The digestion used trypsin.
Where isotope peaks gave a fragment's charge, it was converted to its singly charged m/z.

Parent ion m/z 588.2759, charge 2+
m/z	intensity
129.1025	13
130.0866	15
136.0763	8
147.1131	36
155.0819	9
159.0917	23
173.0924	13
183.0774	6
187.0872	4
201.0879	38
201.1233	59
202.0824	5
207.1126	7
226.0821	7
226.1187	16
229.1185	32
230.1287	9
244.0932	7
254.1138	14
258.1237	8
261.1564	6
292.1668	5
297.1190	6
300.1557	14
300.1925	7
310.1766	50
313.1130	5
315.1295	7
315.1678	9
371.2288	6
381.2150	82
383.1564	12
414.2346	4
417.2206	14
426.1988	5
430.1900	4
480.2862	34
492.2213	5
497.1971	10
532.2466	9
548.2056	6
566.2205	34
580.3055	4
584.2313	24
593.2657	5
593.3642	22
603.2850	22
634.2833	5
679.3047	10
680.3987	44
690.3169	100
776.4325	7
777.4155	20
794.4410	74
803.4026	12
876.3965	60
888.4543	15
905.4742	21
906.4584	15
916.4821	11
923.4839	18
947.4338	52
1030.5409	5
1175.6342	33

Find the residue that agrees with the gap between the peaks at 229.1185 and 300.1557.
They sit 71.0372 apart, and that matches alanine (A) (residue mass 71.0371).

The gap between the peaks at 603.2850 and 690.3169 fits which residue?
The gap equals 87.0319 and corresponds to serine (S), which has a residue mass of 87.0320.

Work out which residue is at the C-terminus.
Arginine (R).

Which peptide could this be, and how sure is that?
DIAWSADNQR
Chance of being right: 99%

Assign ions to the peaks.
690.3169 y6; 876.3965 y7; 201.1233 a2; 947.4338 y8; 229.1185 b2; 159.0917 Imm-W; 603.2850 y5; 417.2206 y3; 300.1557 b3; 532.2466 y4; 430.1900 y7-17^2